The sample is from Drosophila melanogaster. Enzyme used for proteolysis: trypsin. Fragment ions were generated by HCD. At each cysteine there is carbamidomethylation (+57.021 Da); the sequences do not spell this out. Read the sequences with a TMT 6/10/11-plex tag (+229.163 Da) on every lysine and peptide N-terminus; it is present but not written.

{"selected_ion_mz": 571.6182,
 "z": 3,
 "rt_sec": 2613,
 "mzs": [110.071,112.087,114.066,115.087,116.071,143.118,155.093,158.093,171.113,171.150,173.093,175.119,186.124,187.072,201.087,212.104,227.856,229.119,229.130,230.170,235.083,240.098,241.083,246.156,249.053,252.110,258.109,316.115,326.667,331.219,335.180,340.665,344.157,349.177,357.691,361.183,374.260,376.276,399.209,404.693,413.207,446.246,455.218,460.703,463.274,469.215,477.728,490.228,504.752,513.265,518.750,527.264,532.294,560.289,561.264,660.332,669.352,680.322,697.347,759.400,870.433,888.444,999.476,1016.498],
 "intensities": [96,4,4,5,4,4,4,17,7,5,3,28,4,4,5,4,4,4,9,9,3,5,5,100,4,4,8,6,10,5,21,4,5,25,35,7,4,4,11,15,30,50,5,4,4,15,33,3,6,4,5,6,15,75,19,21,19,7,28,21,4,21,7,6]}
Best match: TDNHQEVVAEDAR, 99%
Modified residues: only the fixed ones
Formula: C67[13C]4H114N21[15N]O27
Calculated monoisotopic mass: 1711.8328 Da
Precursor error: -0.0 ppm
Matched intensity: 83%
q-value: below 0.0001
From protein: Pre-mRNA-splicing factor Syf2 (Syf2, Q9V5Q4)
Protein positions: 30-42
Labelled peaks:
imm H: 110.071
imm R-NH3: 112.087
int(VA-CO): 143.118
y1-NH3: 158.093
int(VA): 171.113
int(AE-CO): 173.093
y1: 175.119
int(DA): 187.072
int(AE): 201.087
int(EV): 229.119
y2-NH3: 229.130
tag ion: 230.170
int(QE-H2O): 240.098
y2: 246.156
int(NH): 252.110
int(QE): 258.109
int(AED): 316.115
b1: 331.219
b4-NH3++: 340.665
y3-NH3: 344.157
b4++: 349.177
y3: 361.183
b5-NH3++: 404.693
b5++: 413.207
b2: 446.246
b6-NH3++: 469.215
b6++: 477.728
y4: 490.228
b7-NH3++: 518.750
b7++: 527.264
a3: 532.294
b3: 560.289
y5: 561.264
y6: 660.332
a4: 669.352
b4-NH3: 680.322
b4: 697.347
y7: 759.400
y8-H2O: 870.433
y8: 888.444
y9-NH3: 999.476
y9: 1016.498